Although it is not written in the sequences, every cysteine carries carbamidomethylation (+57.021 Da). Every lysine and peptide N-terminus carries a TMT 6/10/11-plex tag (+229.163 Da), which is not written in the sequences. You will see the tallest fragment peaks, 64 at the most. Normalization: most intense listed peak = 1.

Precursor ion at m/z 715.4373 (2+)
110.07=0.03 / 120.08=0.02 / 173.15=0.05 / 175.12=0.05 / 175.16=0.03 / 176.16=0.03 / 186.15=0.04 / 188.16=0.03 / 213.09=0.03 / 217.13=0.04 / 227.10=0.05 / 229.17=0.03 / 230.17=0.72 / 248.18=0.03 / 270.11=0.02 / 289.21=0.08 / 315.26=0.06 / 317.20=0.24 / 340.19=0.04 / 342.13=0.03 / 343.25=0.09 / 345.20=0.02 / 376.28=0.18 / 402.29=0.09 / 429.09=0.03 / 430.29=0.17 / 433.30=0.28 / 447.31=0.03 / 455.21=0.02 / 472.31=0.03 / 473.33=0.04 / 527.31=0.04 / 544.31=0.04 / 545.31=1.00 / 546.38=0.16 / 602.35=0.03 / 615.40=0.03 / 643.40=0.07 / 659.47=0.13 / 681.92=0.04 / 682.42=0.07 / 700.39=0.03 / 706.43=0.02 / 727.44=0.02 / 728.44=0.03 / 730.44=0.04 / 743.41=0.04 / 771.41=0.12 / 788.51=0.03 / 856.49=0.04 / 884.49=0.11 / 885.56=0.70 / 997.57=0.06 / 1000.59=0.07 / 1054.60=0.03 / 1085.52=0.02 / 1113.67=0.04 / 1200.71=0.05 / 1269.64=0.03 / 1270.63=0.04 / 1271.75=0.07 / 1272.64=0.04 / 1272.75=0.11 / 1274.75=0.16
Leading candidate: SIDPELLGK (prob. 0.99)
Modifications: only the fixed ones
Molecular formula: C59[13C]8H114N12[15N]2O19
Theoretical neutral mass: 1428.8594 Da
Intensity explained: 73%
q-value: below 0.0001
From protein: N-acetylglucosamine-6-sulfatase (Gns, Q32KJ5)
Position in protein: 486-494
Residues the ladder does not order: none
Peak labels: 376.28 (y1+), 433.30 (y2+), 546.38 (y3+), 659.47 (y4+), 788.51 (y5+), 885.56 (y6+), 1000.59 (y7+), 1113.67 (y8+), 317.20 (b1+), 430.29 (b2+), 545.31 (b3+), 771.41 (b5+), 884.49 (b6+), 997.57 (b7+), 1054.60 (b8+), 527.31 (b3-H2O+), 289.21 (a1+), 402.29 (a2+), 743.41 (a5+), 856.49 (a6+), 706.43 (precursor-H2O++), 213.09 (internal-DP), 227.10 (internal-PE), 340.19 (internal-PEL), 342.13 (internal-DPE), 455.21 (internal-IDPE), 230.17 (tag ion)

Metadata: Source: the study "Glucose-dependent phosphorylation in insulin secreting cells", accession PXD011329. The sample was sourced from Rattus norvegicus. Conditions of this sample: strain: INS-1E; material: cell lysate; medium: Krebs-Ringer bicarbonate HEPES buffer; multiplexed conditions: high glucose 16.7 mM and low glucose 2.5 mM at 5, 30 and 60 min. Proteolysis was carried out with trypsin. Acquisition instrument: LTQ Orbitrap Elite.